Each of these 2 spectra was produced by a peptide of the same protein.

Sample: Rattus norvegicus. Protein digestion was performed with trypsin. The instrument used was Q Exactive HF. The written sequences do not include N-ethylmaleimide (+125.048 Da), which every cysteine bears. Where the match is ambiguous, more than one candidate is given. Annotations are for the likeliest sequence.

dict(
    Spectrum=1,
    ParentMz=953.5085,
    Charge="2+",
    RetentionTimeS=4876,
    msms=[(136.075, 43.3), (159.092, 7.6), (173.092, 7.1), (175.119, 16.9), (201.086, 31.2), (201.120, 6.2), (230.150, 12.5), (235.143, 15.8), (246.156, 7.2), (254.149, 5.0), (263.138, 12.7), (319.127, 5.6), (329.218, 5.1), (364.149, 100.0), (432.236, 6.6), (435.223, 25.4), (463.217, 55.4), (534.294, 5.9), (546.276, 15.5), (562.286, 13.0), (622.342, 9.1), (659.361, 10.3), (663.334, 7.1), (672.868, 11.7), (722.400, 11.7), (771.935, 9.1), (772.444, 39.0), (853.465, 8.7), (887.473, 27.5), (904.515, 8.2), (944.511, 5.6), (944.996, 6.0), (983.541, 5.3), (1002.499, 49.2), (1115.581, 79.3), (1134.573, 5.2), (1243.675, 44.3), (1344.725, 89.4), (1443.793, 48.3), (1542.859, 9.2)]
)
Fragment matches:
- 175.119: y1
- 246.156: y2
- 432.236: y3
- 546.276: y4
- 659.361: y5
- 772.444: y6
- 887.473: y7
- 1002.499: y8
- 1115.581: y9
- 1243.675: y10
- 622.342: y10++
- 1344.725: y11
- 672.868: y11++
- 1443.793: y12
- 722.400: y12++
- 1542.859: y13
- 771.935: y13++
- 853.465: y14++
- 201.086: b2
- 364.149: b3
- 463.217: b4
- 562.286: b5
- 663.334: b6
- 904.515: b8
- 1134.573: b10
- 173.092: a2
- 435.223: a4
- 534.294: a5
- 944.996: parent-NH3++
- 230.150: internal-TK
- 235.143: internal-YV-CO
- 263.138: internal-YV
- 329.218: internal-VTK
- 136.075: imm. Y
- 159.092: imm. W
Match: AEYVVTKLDDLINWAR
Conf.: almost certain

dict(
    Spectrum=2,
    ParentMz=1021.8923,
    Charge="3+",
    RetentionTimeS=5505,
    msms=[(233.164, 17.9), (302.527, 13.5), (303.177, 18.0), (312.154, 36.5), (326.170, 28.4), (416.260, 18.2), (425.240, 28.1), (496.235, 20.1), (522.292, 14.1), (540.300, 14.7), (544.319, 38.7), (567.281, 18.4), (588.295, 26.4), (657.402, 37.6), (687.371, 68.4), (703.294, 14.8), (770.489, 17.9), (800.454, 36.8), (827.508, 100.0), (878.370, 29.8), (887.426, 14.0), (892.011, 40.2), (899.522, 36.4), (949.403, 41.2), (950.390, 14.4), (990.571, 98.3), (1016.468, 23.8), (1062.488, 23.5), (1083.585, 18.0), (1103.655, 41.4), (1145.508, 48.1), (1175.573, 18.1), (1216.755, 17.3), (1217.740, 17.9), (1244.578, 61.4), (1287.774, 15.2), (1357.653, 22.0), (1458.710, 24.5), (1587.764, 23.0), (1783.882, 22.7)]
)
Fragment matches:
- 303.177: y2
- 416.260: y3
- 544.319: y4
- 657.402: y5
- 770.489: y6
- 827.508: y7
- 990.571: y8
- 1103.655: y9
- 1287.774: y11
- 892.011: y16++
- 800.454: b7
- 899.522: b8
- 312.154: internal-PVD
- 425.240: internal-PVDI
- 496.235: internal-PPTAE
- 687.371: internal-PVDIYV
Match: IVPVDIYVPGCPPTAEALLYGILQLQR
Conf.: almost certain

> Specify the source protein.
NADH dehydrogenase [ubiquinone] iron-sulfur protein 7, mitochondrial (Ndufs7, F7ELE5).

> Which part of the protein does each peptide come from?
AEYVVTKLDDLINWAR (118-133), IVPVDIYVPGCPPTAEALLYGILQLQR (231-257).

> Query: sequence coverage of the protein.
43 of 271 residues; coverage 16%.